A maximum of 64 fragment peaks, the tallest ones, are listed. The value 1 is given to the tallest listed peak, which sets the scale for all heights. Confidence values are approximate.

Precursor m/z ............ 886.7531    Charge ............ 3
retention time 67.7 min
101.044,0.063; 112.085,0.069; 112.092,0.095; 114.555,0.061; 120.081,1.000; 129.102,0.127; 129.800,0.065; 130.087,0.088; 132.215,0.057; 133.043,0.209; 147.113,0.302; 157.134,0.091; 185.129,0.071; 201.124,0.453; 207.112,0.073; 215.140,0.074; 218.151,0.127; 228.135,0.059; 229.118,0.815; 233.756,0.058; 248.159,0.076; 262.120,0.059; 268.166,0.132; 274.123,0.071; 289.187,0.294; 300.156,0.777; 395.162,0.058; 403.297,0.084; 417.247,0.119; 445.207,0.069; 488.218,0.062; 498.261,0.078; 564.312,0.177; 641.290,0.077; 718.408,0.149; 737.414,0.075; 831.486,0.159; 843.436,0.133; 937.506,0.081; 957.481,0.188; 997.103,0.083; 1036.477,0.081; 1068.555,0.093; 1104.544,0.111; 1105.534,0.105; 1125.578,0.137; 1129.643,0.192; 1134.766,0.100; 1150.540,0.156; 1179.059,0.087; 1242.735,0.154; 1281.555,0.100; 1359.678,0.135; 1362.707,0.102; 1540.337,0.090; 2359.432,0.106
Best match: KDC[Carbamidomethyl]IVNIGGFLC[Carbamidomethyl]MNDDELFQAAK
Reliability: 99%
Molecular formula: C114H180N30O37S3
Calculated monoisotopic mass: 2657.2288 Da
Error: +3.3 ppm
Intensity explained: 47%
Backbone bonds with an ion: 11 of 22
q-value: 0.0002
Source protein: Tyrosine phenol-lyase (tpl, S6A8K6)
Residues: 260-282
Observed mass: 2657.237 Da
Ions assigned:
mz,ion
120.081,imm. F
129.102,y1-H2O
130.087,y1-NH3
133.043,imm. C(cam)
147.113,y1
201.124,y2-NH3
218.151,y2
228.135,internal-NI
262.120,internal-GGF
274.123,internal-C[Carbamidomethyl]I
289.187,y3
417.247,y4
488.218,internal-DC[Carbamidomethyl]IV
564.312,y5
641.290,y11²⁺
843.436,b7
957.481,b9
1036.477,y9
1104.544,b10
1150.540,y10
1281.555,y11
1359.678,b12-H2O

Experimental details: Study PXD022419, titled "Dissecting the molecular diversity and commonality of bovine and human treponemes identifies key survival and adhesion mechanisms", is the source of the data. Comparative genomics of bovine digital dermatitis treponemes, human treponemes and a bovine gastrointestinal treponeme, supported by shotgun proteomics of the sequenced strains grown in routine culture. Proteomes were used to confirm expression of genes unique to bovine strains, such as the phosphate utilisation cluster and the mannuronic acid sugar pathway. The sample: organism: Treponema pedis; material: cell pellet. The proteins had been digested by trypsin. The mass spectrometer was Q Exactive.